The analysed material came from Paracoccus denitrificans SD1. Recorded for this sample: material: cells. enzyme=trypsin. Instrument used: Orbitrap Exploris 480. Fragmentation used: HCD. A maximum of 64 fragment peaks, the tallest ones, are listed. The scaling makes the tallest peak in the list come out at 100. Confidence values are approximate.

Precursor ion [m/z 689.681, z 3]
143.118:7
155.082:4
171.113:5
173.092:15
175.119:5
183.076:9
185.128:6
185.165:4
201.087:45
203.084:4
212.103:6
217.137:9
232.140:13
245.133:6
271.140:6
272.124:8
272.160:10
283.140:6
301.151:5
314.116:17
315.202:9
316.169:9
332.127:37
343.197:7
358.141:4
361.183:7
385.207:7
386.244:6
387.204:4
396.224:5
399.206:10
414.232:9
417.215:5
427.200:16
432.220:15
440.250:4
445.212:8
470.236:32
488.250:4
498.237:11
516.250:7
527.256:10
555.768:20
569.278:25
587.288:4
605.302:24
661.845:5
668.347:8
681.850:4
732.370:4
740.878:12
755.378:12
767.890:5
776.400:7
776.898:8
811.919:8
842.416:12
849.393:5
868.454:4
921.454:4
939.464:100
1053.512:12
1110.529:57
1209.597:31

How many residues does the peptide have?
21 residues in total.

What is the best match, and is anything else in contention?
1. EAMLAATGIVGNPSSVHAEGR, 99%

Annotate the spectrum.
int GI-28 143.118
int GI 171.113
a(2) 173.092
y(1) 175.119
b(2)-18 183.076
int LA 185.128
b(2) 201.087
int AM 203.084
int NP 212.103
int ML-28 217.137
y(2) 232.140
int ML 245.133
int VGN 271.140
int PSS 272.124
int TGI 272.160
int AATG 301.151
b(3)-18 314.116
int AML 316.169
b(3) 332.127
int ATGI 343.197
y(3) 361.183
int AMLA 387.204
a(4) 417.215
b(4)-18 427.200
y(4) 432.220
b(4) 445.212
y(9)(2+) 470.236
a(5) 488.250
b(5)-18 498.237
b(5) 516.250
y(10)(2+) 527.256
y(11)(2+) 555.768
y(5) 569.278
b(6) 587.288
y(12)(2+) 605.302
y(13)(2+) 661.845
y(6) 668.347
y(15)-17(2+) 732.370
y(15)(2+) 740.878
y(7) 755.378
y(16)-17(2+) 767.890
y(16)(2+) 776.400
y(16)(2+) iso1 776.898
y(17)(2+) 811.919
y(8) 842.416
y(18)(2+) 868.454
y(9)-18 921.454
y(9) 939.464
y(10) 1053.512
y(11) 1110.529
y(12) 1209.597

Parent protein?
Cysteine desulfurase (Pden_3963, A1B935), residues 20 to 40.

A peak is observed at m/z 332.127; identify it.
m/z 332.127 is b(3): the first 3 residues (EAM), charge 1+.